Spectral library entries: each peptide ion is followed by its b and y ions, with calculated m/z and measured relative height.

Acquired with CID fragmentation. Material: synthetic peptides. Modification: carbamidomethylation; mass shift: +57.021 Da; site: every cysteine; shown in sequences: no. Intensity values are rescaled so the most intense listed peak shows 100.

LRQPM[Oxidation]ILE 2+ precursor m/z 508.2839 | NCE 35
148.060 : 3 <y(1)>
261.145 : 15 <y(2)>
270.192 : 4 <b(2)>
374.229 : 4 <y(3)>
378.215 : 21 <b(6)(2+)>
398.251 : 6 <b(3)>
434.757 : 100 <b(7)(2+)>
451.742 : 2 <y(7)(2+)>
495.304 : 3 <b(4)>
618.317 : 5 <y(5)>
642.339 : 9 <b(5)>
746.375 : 4 <y(6)>
755.423 : 30 <b(6)>
868.507 : 21 <b(7)>

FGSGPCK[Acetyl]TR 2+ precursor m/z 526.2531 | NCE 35
175.119 : 5 <y(1)>
205.097 : 10 <b(2)>
276.167 : 21 <y(2)>
292.129 : 13 <b(3)>
303.655 : 3 <y(4)(2+)>
349.151 : 8 <b(4)>
352.181 : 35 <y(5)(2+)>
380.692 : 29 <y(6)(2+)>
424.208 : 100 <y(7)(2+)>
446.203 : 11 <b(5)>
452.719 : 23 <y(8)(2+)>
606.303 : 13 <y(4)>
703.356 : 53 <y(5)>
760.377 : 42 <y(6)>
776.340 : 6 <b(7)>
847.409 : 13 <y(7)>
877.387 : 3 <b(8)>
904.431 : 6 <y(8)>

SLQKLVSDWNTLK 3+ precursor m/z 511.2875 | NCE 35
201.123 : 9 <b(2)>
329.182 : 1 <b(3)>
331.187 : 2 <y(5)(2+)>
335.218 : 5 <b(6)(2+)>
361.245 : 1 <y(3)>
378.734 : 2 <b(7)(2+)>
388.701 : 3 <y(6)(2+)>
432.217 : 11 <y(7)(2+)>
436.248 : 4 <b(8)(2+)>
457.277 : 1 <b(4)>
475.287 : 5 <y(4)>
481.751 : 4 <y(8)(2+)>
570.361 : 5 <b(5)>
602.340 : 11 <y(10)(2+)>
636.833 : 1 <b(11)(2+)>
661.367 : 9 <y(5)>
666.370 : 100 <y(11)(2+)>
669.429 : 10 <b(6)>
693.375 : 1 <b(12)(2+)>
722.912 : 2 <y(12)(2+)>
756.461 : 2 <b(7)>
776.394 : 5 <y(6)>
863.426 : 14 <y(7)>
871.488 : 1 <b(8)>

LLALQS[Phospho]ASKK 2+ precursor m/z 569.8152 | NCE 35
227.175 : 66 <b(2)>
275.208 : 19 <y(2)>
298.213 : 100 <b(3)>
362.240 : 2 <y(3)>
364.671 : 3 <y(6)(2+)>
411.297 : 28 <b(4)>
421.213 : 8 <y(7)(2+)>
456.731 : 87 <y(8)(2+)>
513.273 : 24 <y(9)(2+)>
539.355 : 35 <b(5)>
600.275 : 44 <y(5)>
706.354 : 2 <b(6)>
728.334 : 11 <y(6)>
841.418 : 23 <y(7)>
864.423 : 5 <b(8)>
912.455 : 62 <y(8)>
992.518 : 10 <b(9)>